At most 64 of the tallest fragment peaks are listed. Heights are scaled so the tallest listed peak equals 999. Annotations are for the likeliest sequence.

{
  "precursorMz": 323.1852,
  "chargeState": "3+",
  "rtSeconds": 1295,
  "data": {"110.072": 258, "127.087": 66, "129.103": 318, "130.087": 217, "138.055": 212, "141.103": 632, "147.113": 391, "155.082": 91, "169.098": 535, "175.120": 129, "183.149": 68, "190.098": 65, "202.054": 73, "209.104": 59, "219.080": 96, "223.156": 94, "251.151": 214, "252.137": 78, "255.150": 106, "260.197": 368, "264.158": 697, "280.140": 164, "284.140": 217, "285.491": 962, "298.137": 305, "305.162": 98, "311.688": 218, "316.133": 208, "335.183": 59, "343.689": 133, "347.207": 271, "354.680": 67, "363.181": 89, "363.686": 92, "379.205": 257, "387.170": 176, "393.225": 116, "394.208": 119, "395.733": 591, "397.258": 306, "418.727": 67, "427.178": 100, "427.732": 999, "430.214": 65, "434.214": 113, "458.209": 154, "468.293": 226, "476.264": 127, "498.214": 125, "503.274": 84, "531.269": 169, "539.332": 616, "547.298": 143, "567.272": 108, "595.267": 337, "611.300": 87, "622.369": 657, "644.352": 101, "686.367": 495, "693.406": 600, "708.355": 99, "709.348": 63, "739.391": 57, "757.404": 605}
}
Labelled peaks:
- imm H, 110.072
- y1-H2O, 129.103
- y1-NH3, 130.087
- y1, 147.113
- a2, 183.149
- y2, 260.197
- int(AAH), 280.140
- y8+++, 285.491
- y6-CH4SO++, 311.688
- int(PAM[Oxidation]), 316.133
- y6++, 343.689
- y7-CH4SO++, 347.207
- b7++, 354.680
- y7++, 379.205
- int(PAM[Oxidation]A), 387.170
- int(AAHL), 393.225
- y8-CH4SO++, 395.733
- y3, 397.258
- int(M[Oxidation]AAH), 427.178
- y8++, 427.732
- int(PAM[Oxidation]AA), 458.209
- y4, 468.293
- y5, 539.332
- int(PAM[Oxidation]AAH), 595.267
- y6-CH4SO, 622.369
- b7-CH4SO, 644.352
- y6, 686.367
- y7-CH4SO, 693.406
- b7, 708.355
- y7, 757.404
Assignment: IPAM[Oxidation]AAHLK - 99%
Mods: oxidation on M4 | Monoisotopic mass: 966.5321 Da | Precursor mass error: +1.8 ppm | Intensity explained: 65% | Bonds covered: 8 of 8 | From protein: Vitrin (VIT, Q6UXI7) | Location: 611-619 | Organism: Homo sapiens | Precursor neutral mass: 966.534 Da

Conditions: Sample organism: Homo sapiens. The proteins were cleaved with trypsin. Precursor fragmentation: HCD.